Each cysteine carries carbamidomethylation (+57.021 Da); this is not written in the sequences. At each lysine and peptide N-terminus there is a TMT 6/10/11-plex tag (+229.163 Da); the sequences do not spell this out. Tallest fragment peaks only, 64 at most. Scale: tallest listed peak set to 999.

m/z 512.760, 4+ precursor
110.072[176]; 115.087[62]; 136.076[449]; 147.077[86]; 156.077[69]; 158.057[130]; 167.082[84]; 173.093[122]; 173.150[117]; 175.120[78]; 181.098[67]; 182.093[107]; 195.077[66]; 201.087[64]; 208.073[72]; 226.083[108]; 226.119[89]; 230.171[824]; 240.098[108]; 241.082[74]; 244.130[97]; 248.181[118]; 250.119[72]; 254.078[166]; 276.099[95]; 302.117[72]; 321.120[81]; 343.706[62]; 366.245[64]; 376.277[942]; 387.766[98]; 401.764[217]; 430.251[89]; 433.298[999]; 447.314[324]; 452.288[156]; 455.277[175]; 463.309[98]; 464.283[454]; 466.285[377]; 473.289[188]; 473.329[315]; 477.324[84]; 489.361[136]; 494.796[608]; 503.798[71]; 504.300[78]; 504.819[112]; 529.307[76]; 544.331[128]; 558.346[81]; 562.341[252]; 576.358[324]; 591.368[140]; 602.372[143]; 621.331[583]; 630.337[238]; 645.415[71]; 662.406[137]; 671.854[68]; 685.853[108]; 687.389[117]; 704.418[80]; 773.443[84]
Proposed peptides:
1) KGSAEGS(ph)SDEEGK (fair, 70%)
2) KGSAEGSS(ph)DEEGK (speculative, 30%)
The peaks do not settle the modification site.
Matched peaks (first sequence):
  230.17 intact tag
  366.25 b3++
  376.28 y1+
  401.76 b4++
  433.30 y2+
  466.29 b5++
  494.80 b6++
  529.31 b7-H3PO4++
  544.33 y3-H2O+
  562.34 y3+
  630.34 b9-H3PO4++

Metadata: Sample organism: Mus musculus. Sample details: strain: C57BL/6J; material: pancreatic islets.